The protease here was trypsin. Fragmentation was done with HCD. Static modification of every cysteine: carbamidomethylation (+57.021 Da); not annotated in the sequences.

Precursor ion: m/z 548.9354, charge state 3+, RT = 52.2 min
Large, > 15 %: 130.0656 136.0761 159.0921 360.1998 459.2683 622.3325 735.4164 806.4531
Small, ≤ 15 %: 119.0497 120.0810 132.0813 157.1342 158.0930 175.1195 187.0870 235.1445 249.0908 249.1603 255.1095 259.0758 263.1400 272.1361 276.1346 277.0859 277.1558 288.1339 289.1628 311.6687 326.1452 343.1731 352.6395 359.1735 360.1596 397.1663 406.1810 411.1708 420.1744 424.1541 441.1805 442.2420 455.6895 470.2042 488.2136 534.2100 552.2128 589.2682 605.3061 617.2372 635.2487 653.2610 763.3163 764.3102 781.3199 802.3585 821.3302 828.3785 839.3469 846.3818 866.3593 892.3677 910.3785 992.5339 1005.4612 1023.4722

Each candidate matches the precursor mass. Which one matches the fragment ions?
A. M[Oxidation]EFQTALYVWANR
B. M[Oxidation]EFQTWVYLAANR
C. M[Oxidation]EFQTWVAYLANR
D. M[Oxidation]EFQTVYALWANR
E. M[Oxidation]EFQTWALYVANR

Chosen: E (M[Oxidation]EFQTWALYVANR). Matched b and y ions: 8 for A, 10 for B, 10 for C, 8 for D and 16 for E.

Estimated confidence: confident, 99%
Identified fragments:
F immonium	120.08
Y immonium	136.08
y1-NH3+	158.09
W immonium	159.09
y1+	175.12
internal YV-CO	235.14
a2+	249.09
internal LY-CO	249.16
b2-H2O+	259.08
internal YV	263.14
y2-NH3+	272.14
internal FQ	276.13
b2+	277.09
internal LY	277.16
internal TW	288.13
y2+	289.16
y5++	311.67
y3-NH3+	343.17
internal TWA	359.17
y3+	360.20
b3+	424.15
y4-NH3+	442.24
y4+	459.27
b4-CH4SO+	488.21
b4+	552.21
y5-NH3+	605.31
y5+	622.33
b5-H2O+	635.25
b5+	653.26
y6+	735.42
y7+	806.45
b6-H2O+	821.33
b6+	839.35
b7-CH4SO+	846.38
b7-H2O+	892.37
b7+	910.38
y8+	992.53
b8-H2O+	1005.46
b8+	1023.47